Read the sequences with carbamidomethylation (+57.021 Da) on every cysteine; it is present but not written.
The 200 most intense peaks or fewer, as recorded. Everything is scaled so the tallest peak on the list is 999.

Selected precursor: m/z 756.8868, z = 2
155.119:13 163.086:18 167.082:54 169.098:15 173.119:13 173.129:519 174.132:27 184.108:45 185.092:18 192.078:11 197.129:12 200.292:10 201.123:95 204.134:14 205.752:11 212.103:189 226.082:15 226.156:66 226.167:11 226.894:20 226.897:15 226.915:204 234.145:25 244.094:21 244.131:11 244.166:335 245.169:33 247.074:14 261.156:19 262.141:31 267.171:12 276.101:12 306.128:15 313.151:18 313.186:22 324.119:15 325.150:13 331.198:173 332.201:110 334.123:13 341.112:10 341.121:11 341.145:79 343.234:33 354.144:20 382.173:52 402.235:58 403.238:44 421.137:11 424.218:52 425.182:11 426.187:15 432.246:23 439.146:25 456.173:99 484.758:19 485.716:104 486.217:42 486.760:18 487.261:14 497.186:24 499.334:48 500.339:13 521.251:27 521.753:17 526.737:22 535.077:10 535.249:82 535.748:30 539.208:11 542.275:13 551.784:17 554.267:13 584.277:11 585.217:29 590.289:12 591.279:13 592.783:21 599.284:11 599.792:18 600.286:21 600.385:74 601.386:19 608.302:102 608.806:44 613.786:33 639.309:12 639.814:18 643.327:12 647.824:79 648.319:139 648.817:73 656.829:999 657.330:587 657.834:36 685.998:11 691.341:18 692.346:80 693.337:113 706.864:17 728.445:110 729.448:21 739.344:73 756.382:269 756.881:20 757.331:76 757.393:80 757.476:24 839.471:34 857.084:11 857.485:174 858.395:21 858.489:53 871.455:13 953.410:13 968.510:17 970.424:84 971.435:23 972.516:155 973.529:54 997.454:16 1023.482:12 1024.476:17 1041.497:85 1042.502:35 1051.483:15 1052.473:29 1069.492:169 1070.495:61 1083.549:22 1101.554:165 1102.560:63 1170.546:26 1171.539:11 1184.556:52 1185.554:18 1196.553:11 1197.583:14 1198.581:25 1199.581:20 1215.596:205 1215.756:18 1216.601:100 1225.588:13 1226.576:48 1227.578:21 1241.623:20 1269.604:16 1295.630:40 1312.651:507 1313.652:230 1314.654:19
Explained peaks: y2 +PK = 244.17, y3 +V = 343.23, y4 +R = 499.33, y5 +T = 600.39, y6 +Q = 728.45, y7 +E = 857.49, y8 +D = 972.52, y8^2 = 486.76, y9 +E = 1101.55, y10 +N = 1215.60, y10^2 = 608.30, y11 +P = 1312.65, y11^2 = 656.83, b2 +TV = 201.12, b10 = 1170.55, b11 +V = 1269.60, y2-H2O = 226.16, y7-H2O = 839.47, y9-H2O = 1083.55, y9-H2O^2 = 542.28, y10-H2O = 1197.58, y10-NH3 = 1198.58, y10-NH3^2 = 599.79, y11-NH3 = 1295.63, y11-H2O^2 = 647.82, y11-NH3^2 = 648.32, a2 = 173.13, int. PN-CO = 184.11, int. VP = 197.13, int. PN = 212.10, int. NE-H2O = 226.08, int. NE = 244.09, int. PNE = 341.15, int. PNED = 456.17, int. PNEDE = 585.22, a2 13C = 174.13, y2 13C = 245.17, y8^2 13C = 487.26, y4 13C = 500.34, y5 13C = 601.39, y10^2 13C = 608.81, y11-NH3^2 13C = 648.82, y11^2 13C = 657.33, y11^2 13C2 = 657.83, y6 13C = 729.45, y7 13C = 858.49, y9 13C = 1102.56, b10 13C = 1171.54, y10-NH3 13C = 1199.58, y10 13C = 1216.60, y11 13C = 1313.65, y11 13C2 = 1314.65
Best candidate: TVPNEDEQTRVPK, probability 99%
Calculated monoisotopic mass: 1511.7580 Da
Precursor mass error: +0.7 ppm
Intensity explained: 63%
Bonds covered: 10 of 12
Measured neutral mass: 1511.759 Da
Residues the ladder does not order: T1-V2, P12-K13

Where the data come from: Protein cleavage by trypsin. Fragment spectra were generated by HCD and measured on Orbitrap Exploris 480.